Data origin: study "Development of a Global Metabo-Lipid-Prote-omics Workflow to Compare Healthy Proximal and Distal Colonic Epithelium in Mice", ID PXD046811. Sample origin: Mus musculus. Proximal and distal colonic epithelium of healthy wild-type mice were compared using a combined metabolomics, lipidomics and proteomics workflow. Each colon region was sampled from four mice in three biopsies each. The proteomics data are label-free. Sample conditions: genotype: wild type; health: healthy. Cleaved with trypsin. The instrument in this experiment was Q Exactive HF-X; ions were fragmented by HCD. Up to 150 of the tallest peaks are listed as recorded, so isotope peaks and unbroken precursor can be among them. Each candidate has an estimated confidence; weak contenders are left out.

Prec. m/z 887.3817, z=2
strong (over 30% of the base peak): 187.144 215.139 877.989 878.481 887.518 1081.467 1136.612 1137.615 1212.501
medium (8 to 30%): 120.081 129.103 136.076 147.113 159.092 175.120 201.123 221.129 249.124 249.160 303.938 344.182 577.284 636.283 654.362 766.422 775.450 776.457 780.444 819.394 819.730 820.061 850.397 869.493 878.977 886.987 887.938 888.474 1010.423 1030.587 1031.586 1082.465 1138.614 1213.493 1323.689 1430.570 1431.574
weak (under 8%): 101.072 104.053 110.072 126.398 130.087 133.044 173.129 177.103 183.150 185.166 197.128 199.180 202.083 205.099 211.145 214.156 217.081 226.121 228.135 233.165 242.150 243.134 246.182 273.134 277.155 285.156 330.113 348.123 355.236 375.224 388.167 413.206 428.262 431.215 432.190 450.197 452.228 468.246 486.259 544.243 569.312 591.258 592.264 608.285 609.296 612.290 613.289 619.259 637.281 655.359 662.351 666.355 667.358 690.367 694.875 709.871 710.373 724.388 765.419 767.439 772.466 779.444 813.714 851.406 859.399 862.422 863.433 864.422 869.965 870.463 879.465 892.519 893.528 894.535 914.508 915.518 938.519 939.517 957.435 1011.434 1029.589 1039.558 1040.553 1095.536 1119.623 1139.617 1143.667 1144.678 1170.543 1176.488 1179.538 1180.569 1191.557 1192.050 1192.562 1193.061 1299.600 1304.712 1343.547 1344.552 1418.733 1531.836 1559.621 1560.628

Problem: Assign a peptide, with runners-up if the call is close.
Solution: TLESMMAC(cam)C(cam)LSDEVK
Reliability: very strong, 99%
Other possibilities: nothing close

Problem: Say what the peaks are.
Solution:
imm. M: 104.053
y1-H2O: 129.103
y1-NH3: 130.087
imm. C(cam): 133.044
y1: 147.113
a2: 187.144
b2-H2O: 197.128
b2: 215.139
y2: 246.182
int ESM-H2O: 330.113
b3: 344.182
int ESM: 348.123
y3: 375.224
b4-H2O: 413.206
b4: 431.215
b5-H2O: 544.243
y5: 577.284
y6: 690.367
y7: 850.397
y7 13C: 851.406
y8: 1010.423
y8 13C: 1011.434
y9: 1081.467
y9 13C: 1082.465
y10: 1212.501
y11: 1343.547
y11 13C: 1344.552
y12: 1430.570
y12 13C: 1431.574
y13: 1559.621
y13 13C: 1560.628
Further peaks fit a co-eluting peptide: TFSNWPTYPQLYVR, charge 2, m/z 886.45; its peaks: y1 175.120, b2 249.124, b4 450.197, b5 636.283, y6 775.450, y8 1039.558, y9 1136.612